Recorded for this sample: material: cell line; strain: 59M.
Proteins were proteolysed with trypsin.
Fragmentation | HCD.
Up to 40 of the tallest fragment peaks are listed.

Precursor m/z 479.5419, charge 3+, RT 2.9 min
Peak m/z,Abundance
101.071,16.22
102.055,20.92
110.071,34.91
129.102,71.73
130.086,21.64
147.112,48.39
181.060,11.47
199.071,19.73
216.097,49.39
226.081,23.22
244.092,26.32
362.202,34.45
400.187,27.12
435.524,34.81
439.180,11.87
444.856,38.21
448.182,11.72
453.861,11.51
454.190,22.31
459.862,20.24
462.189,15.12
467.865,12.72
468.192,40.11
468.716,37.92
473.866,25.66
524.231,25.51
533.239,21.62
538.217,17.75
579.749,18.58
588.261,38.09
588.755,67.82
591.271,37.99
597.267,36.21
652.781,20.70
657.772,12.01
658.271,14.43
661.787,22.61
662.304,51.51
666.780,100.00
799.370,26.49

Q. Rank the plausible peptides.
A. NEQEHHAGGDSQK [firm]

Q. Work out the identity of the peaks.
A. y(1)-H2O 129.10; y(11)-NH3²⁺ 588.76; y(7) 662.30; a(2) 216.10; y(1) 147.11; y(11)-H2O²⁺ 588.26; y(6) 591.27; y(9)²⁺ 468.72; y(11)²⁺ 597.27; imm(H) 110.07; y(3) 362.20; y(8)²⁺ 400.19; y(8) 799.37; b(2) 244.09; p-NH3³⁺ 473.87; y(10)-H2O²⁺ 524.23; b(2)-H2O 226.08; y(12)²⁺ 661.79; y(1)-NH3 130.09; y(10)²⁺ 533.24; imm(E) 102.06; y(12)-H2O²⁺ 652.78; b(10)²⁺ 538.22; imm(Q) 101.07

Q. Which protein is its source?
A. N-acetylgalactosaminyltransferase 7 (GALNT7, Q86SF2), residues 93 to 105.

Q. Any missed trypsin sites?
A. Zero missed sites.